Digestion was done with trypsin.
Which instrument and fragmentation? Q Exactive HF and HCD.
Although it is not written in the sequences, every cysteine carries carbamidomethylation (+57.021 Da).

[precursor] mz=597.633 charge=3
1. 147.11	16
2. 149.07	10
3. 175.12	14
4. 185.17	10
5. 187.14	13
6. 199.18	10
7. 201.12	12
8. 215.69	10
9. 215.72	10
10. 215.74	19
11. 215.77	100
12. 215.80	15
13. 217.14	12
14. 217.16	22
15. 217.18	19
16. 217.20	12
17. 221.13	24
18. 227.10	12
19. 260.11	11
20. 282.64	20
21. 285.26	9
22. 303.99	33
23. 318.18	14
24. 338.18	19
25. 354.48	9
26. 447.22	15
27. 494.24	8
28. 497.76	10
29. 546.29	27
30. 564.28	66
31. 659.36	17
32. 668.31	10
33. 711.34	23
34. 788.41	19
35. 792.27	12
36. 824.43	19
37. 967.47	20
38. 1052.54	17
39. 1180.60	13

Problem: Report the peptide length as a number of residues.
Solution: 14 amino acid residues.

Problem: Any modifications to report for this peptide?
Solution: No reportable modification.

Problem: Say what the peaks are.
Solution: {"y1": 175.12, "y2": 338.18, "y4": 564.28, "y4^2+": 282.64, "y5": 711.34, "y6": 824.43, "y8": 1052.54, "y9": 1180.60, "b2": 260.11, "b8": 967.47}

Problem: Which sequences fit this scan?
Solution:
- MQLTHQLDLFPEYR	0.99

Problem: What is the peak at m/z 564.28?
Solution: m/z 564.28 is assigned as y4, that is, the last 4 residues (PEYR), charge 1+.

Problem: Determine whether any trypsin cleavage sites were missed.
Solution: No missed cleavages.

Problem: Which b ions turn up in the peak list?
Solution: b2 and b8.

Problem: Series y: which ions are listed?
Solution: y1, y2, y4, y5, y6, y8 and y9.